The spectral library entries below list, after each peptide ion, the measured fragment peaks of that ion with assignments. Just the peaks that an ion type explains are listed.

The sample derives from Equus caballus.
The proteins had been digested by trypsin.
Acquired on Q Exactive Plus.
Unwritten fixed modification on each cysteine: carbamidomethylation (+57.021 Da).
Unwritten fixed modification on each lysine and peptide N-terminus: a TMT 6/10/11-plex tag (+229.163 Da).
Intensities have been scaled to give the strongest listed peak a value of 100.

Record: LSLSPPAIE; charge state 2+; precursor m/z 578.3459
- 102.055;10 [Imm-E]
- 148.060;22 [y1+]
- 169.097;12 [PA internal]
- 195.112;10 [PP internal]
- 201.124;9 [SL internal]
- 230.170;54 [tag ion]
- 261.144;19 [y2+]
- 266.149;30 [PPA internal]
- 315.259;10 [a1+]
- 343.254;20 [b1+]
- 430.287;32 [b2+]
- 515.378;9 [a3+]
- 526.288;12 [y5+]
- 543.371;31 [b3+]
- 602.406;12 [a4+]
- 612.391;60 [b4-H2O+]
- 630.401;100 [b4+]
- 867.549;14 [a7+]
- 895.545;31 [b7+]
Confidence: 99%